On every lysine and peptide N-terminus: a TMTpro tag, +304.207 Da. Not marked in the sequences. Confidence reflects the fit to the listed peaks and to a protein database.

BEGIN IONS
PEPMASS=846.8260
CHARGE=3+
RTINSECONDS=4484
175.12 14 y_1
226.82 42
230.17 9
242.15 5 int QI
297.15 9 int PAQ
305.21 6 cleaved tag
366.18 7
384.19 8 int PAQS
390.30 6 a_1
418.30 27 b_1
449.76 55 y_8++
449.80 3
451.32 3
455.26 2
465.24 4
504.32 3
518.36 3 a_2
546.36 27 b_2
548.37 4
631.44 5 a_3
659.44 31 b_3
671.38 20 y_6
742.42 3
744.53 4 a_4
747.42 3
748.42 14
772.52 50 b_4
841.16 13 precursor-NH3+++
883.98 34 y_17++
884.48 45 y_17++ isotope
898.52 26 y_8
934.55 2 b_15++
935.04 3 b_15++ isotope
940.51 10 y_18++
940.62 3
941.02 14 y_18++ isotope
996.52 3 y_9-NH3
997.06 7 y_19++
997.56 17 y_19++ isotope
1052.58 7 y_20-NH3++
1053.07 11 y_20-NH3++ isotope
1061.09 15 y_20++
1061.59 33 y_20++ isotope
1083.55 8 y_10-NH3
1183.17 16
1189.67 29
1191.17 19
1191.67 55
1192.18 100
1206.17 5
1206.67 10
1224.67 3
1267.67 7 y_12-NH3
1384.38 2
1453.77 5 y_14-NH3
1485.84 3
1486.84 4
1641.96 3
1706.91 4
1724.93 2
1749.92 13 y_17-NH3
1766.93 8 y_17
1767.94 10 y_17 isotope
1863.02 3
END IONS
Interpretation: LQIIPAQSVIASDARPSQAIR
Confidence: 90%
Molecular formula: C105[13C]7H193N31[15N]2O33; Calculated monoisotopic mass: 2537.4614 Da; Neutral mass: 2537.456 Da; Residues whose order the peaks leave open: P5-D13, A14-R15, P16-I20

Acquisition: Digestion was done with trypsin. Tandem mass spectra were obtained on Orbitrap Fusion Lumos.